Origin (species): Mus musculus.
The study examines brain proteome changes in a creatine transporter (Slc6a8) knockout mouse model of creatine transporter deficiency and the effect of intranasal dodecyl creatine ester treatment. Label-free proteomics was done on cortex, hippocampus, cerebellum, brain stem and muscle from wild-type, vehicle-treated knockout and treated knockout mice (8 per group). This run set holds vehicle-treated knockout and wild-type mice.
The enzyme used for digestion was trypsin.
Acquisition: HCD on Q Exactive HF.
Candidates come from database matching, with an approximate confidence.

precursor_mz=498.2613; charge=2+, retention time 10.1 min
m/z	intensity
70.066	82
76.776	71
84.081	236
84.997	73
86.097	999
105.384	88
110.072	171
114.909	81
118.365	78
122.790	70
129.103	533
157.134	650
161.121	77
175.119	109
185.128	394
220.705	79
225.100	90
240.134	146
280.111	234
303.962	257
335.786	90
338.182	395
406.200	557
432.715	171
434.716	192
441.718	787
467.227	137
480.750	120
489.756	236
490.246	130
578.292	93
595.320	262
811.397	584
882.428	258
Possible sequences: {"IASEKEYR": "99%"}
Modifications: none | Chemical formula: C43H70N12O15 | Monoisotopic mass: 994.5084 Da | Error: -0.3 ppm | Bonds covered: 6 of 7 | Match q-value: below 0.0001 | From protein: Nebulin (Neb, A0A571BF58) | Residues: 6727-6734 | Taxon: Mus musculus | Measured neutral mass: 994.508 Da | Order not shown by the fragments: S3-E4
Annotated peaks: 84.081 (immonium K-NH3), 86.097 (immonium L/I), 157.134 (a2+), 175.119 (y1+), 185.128 (b2+), 338.182 (y2+), 406.200 (y6++), 432.715 (y7-H2O++), 441.718 (y7++), 467.227 (y3+), 489.756 (p-NH3++), 578.292 (y4-NH3+), 595.320 (y4+), 811.397 (y6+), 882.428 (y7+)